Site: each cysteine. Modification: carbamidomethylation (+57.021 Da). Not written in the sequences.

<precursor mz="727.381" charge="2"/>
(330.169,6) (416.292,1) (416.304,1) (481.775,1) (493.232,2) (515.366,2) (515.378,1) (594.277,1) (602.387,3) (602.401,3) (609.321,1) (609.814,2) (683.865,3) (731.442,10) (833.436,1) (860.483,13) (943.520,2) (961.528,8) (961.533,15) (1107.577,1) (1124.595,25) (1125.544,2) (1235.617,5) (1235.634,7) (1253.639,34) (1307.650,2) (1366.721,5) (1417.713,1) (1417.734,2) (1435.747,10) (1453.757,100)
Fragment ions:
| m/z | ion |
|---|---|
| 515.366 | y4 |
| 602.401 | y5 +S |
| 731.442 | y6 +E |
| 860.483 | y7 +Q[Deamidated] |
| 961.533 | y8 +T |
| 1124.595 | y9 +Y |
| 1253.639 | y10 +E |
| 1366.721 | y11 +I |
| 683.865 | y11 2+ |
| 330.169 | b3 +SIE |
| 493.232 | b4 +Y |
| 594.277 | b5 +T |
| 1307.650 | b11 |
| 943.520 | y8-H2O |
| 1107.577 | y9-NH3 |
| 1235.634 | y10-H2O |
| 1453.757 | parent |
First choice: SIEYTQ[Deamidated]ESVLRK, confident
Share of listed intensity explained: 85% | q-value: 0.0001 | Organism: Chryseobacterium nematophagum | Order not shown by the fragments: V9-R11

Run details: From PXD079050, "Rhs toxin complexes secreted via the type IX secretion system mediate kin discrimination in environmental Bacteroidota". Species of origin: Chryseobacterium nematophagum. Recorded for this sample: material: culture supernatant (secreted proteins); genotype: wild type; time: overnight culture; extract: TCA precipitation. The enzyme used for digestion was trypsin. The measurements were made on timsTOF HT.